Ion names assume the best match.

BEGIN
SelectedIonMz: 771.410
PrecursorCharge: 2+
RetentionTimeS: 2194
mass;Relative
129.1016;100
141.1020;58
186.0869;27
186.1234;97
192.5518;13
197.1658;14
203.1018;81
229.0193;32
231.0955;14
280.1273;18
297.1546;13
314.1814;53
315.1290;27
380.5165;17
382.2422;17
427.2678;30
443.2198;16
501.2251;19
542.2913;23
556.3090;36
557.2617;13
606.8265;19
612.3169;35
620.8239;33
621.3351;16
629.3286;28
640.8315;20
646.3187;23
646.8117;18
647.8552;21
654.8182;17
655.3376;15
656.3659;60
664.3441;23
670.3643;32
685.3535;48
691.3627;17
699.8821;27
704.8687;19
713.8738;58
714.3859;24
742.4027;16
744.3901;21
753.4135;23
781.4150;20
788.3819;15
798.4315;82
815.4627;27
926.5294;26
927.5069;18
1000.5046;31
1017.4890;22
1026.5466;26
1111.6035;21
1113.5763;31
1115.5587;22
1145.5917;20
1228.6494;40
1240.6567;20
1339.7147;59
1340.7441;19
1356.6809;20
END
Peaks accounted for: y2 203.1018; y7 744.3901; y10 1115.5587; y11 1228.6494; y12 1356.6809; b1 186.1234; b2 314.1814; b3 427.2678; b4 556.3090; b5 685.3535; b6 798.4315; b7 926.5294; b9 1111.6035; b10 1240.6567; b10^2+ 620.8239; b11 1339.7147; b11^2+ 670.3643; b12^2+ 713.8738; b2-NH3 297.1546; b6-NH3 781.4150; b10-NH3^2+ 612.3169; b12-H2O^2+ 704.8687; int(GQ) 186.0869; int(GQE) 315.1290
Assignment: (cam)-KQIEELKGQEVSP - fair, 70% or K(cam)QIEELKGQEVSP - speculative, 20%
Organism: Homo sapiens

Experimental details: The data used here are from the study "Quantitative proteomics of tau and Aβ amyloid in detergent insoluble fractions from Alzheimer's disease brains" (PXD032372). The sample material stems from Homo sapiens. Experimental condition: material: frontal cortex; clinical group: Alzheimer's disease. For digestion, Lys-N was used. Spectra were recorded on Orbitrap Eclipse using HCD fragmentation.